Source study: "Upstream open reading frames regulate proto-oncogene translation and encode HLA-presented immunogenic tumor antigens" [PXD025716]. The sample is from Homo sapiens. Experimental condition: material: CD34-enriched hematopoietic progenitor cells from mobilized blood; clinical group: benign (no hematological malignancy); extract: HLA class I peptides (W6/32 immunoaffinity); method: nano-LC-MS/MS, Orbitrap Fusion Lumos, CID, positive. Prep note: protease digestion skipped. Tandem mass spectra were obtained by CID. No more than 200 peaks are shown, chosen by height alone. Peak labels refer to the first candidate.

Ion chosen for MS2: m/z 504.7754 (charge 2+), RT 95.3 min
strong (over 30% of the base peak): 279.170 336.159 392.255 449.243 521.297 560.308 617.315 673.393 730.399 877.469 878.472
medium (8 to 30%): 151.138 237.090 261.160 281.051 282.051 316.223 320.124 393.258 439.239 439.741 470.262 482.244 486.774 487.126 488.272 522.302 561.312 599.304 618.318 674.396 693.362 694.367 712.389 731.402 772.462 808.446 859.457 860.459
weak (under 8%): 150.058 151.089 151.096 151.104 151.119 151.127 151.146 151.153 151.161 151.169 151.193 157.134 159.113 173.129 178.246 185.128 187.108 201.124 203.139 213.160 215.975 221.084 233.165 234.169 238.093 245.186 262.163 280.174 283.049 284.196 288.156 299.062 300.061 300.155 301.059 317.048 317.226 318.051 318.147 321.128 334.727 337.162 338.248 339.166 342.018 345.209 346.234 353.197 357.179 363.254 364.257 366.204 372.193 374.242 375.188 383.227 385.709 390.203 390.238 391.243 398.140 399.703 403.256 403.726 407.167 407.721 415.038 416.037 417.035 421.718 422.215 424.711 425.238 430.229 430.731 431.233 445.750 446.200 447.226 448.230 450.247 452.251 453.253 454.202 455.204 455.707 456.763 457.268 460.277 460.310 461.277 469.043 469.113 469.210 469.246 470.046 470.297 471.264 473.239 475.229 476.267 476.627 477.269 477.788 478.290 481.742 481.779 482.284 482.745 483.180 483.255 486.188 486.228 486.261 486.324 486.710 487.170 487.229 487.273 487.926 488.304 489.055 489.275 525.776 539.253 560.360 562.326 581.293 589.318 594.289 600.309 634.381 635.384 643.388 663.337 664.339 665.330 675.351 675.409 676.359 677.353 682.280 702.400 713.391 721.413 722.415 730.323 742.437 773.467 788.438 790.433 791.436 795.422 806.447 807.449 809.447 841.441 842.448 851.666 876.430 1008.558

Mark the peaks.
* 150.058 = y(1)
* 233.165 = a(2)
* 234.169 = a(2) isotope
* 237.090 = y(2)
* 238.093 = y(2) isotope
* 261.160 = b(2)
* 262.163 = b(2) isotope
* 300.155 = int. LDA
* 318.147 = y(3)-H2O
* 336.159 = y(3)
* 337.162 = y(3) isotope
* 431.233 = y(4)-H2O
* 447.226 = b(4)
* 448.230 = b(4) isotope
* 449.243 = y(4)
* 450.247 = y(4) isotope
* 560.308 = b(5)
* 561.312 = b(5) isotope
* 562.326 = y(5)
* 673.393 = b(6)
* 674.396 = b(6) isotope
* 772.462 = b(7)
* 773.467 = b(7) isotope

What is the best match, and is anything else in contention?
FLDALIVSM
P(correct): 0.99
Close rivals: none found
Looks chimeric with: SLSSLELFL (2+, m/z 504.78): b(2) 201.124, y(2) 279.170, b(3) 288.156, b(4) 375.188, y(3) 392.255, b(5) 488.272, y(4) 521.297, b(6) 617.315, y(5) 634.381, y(6) 721.413, b(7) 730.399, y(7) 808.446, b(8) 877.469